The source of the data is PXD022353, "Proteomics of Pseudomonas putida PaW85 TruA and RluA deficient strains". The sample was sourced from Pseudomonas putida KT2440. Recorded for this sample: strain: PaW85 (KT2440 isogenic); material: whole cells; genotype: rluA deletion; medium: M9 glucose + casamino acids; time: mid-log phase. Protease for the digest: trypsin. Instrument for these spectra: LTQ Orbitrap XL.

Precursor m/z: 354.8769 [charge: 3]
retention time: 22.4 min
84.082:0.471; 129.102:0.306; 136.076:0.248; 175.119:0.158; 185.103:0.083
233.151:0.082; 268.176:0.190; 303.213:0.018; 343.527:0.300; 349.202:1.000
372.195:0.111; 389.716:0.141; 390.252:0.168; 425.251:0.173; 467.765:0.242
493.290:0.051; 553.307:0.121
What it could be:
* KRPQYSKR (very strong)
Modified residues: none
Intensity explained: 76%
Cleavages seen: 6 of 7
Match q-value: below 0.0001
Taxon: Pseudomonas putida
Interpreted peaks: 84.082: K-NH3 immonium, 136.076: Y immonium, 175.119: y1+, 268.176: b2-NH3+, 303.213: y2+, 349.202: prec-NH3+++, 372.195: b6-NH3++, 389.716: y6++, 390.252: y3+, 467.765: y7++, 493.290: b4-NH3+, 553.307: y4+